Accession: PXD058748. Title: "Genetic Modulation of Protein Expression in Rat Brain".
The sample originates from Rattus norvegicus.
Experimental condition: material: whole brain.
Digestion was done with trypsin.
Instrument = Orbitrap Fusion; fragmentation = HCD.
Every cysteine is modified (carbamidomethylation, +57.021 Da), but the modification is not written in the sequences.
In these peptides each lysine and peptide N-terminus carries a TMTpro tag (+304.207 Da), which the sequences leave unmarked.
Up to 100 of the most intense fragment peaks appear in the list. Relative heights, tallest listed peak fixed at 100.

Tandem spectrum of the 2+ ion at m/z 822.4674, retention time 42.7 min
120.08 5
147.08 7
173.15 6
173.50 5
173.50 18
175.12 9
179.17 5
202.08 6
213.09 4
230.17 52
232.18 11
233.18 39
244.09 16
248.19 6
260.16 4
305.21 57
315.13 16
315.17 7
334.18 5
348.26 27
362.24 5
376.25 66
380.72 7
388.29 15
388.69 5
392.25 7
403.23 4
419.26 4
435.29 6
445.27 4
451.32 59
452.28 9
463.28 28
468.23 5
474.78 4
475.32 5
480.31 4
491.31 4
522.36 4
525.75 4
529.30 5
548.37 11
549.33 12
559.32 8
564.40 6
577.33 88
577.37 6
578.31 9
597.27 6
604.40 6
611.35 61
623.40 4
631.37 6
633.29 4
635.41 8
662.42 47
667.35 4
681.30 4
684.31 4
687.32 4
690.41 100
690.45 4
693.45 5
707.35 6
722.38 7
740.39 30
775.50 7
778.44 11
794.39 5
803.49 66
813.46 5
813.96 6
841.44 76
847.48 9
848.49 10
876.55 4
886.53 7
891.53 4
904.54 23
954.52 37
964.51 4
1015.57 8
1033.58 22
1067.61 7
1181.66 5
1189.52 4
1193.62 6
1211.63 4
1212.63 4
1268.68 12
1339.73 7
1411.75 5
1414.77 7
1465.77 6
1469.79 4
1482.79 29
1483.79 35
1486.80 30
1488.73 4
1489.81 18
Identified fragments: y1 (451.32) | y2 (611.35) | y3 (740.39) | y4 (841.44) | y5 (954.52) | y6 (1067.61) | y7 (1181.66) | y8 (1268.68) | b1 (376.25) | b2 (463.28) | b3 (577.33) | b4 (690.41) | b5 (803.49) | b6 (904.54) | b7 (1033.58) | b8 (1193.62) | y3-H2O (722.38) | b2-H2O (445.27) | b3-H2O (559.32) | b6-H2O (886.53) | b7-H2O (1015.57) | a1 (348.26) | a2 (435.29) | a3 (549.33) | a4 (662.42) | a5 (775.50) | a6 (876.55) | precursor-H2O++ (813.46) | precursor-NH3++ (813.96) | internal SN (202.08) | internal SNI (315.17) | intact tag (305.21)
Top hit: ASNIITECK - 99%
Elemental formula: C58[13C]14H124N14[15N]4O22S
Precursor mass error: -0.4 ppm
Intensity explained: 60%
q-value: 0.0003
Protein match: Serine/threonine-protein kinase MRCK alpha (Cdc42bpa, O54874)
Protein's organism: Rattus norvegicus
Precursor neutral mass: 1642.920 Da
Stretches of unproven order: none